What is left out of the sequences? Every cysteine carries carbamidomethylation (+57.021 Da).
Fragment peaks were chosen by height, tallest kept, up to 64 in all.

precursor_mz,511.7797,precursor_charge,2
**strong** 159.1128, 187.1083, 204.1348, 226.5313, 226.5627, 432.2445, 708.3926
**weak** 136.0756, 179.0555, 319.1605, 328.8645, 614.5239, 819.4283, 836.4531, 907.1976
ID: SVQYIIDGK (prob. 99%)
Modifications: none
Calculated mass: 1021.5444 Da
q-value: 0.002
Protein match: Monosaccharide ABC transporter substrate-binding protein, CUT2 family (SAMN02745226_00333, A0A1M7RY77)
Residues: 277-285
Species: Fervidobacterium gondwanense
Neutral mass: 1021.545 Da
Peak annotations:
  159.1128 a2+
  204.1348 y2+
  432.2445 y4+
  187.1083 b2+
  708.3926 y6+
  819.4283 b7+
  836.4531 y7+
  319.1605 y3+
  136.0756 immonium Y

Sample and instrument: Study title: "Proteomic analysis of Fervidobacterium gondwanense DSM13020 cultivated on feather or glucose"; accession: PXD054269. The material is from Fervidobacterium gondwanense DSM 13020. Experimental condition: strain: DSM 13020; genome: CP126501. The proteins were cleaved with trypsin. Instrument for these spectra: Orbitrap Exploris 480.